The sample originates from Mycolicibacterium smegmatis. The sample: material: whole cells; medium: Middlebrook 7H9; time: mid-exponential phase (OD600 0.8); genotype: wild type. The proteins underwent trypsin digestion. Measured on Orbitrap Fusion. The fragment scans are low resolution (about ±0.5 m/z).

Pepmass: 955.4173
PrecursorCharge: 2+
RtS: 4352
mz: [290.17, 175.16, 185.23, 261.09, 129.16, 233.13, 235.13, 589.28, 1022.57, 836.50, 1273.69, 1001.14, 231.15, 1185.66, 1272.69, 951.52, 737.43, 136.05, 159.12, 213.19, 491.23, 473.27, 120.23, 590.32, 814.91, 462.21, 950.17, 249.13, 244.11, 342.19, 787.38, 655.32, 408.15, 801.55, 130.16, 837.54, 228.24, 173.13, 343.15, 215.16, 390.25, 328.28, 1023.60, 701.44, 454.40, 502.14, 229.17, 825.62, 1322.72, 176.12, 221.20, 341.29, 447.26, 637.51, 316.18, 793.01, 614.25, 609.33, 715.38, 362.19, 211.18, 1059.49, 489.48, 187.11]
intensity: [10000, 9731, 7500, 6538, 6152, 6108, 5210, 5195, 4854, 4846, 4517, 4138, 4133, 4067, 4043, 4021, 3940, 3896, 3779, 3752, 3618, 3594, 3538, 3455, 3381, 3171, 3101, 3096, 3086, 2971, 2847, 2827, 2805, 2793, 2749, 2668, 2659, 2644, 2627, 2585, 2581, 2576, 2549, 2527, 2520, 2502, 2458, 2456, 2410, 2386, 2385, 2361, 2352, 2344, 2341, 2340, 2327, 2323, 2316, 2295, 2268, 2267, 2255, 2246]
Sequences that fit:
- EMFTESYADVFKGDDR [very strong, 99%]
Mods: none
Chemical formula: C83H120N20O30S
Error: +0.0 ppm
Source protein: Aconitate hydratase A (acnA, A0QX20)
Neutral mass: 1908.820 Da
Residues whose order the peaks leave open: E1-M2, F11-K12, G13-D14
Ions assigned:
290.17 y(2)+
175.16 y(1)+
261.09 b(2)+
233.13 a(2)+
1022.57 y(9)+
836.50 y(7)+
1185.66 y(10)+
1272.69 y(11)+
951.52 y(8)+
737.43 y(6)+
136.05 imm(Y)
491.23 b(4)-H2O+
120.23 imm(F)
462.21 y(4)+
408.15 b(3)+
837.54 y(7)+ 13C
390.25 b(3)-H2O+
1023.60 y(9)+ 13C
701.44 y(12)++
825.62 y(14)++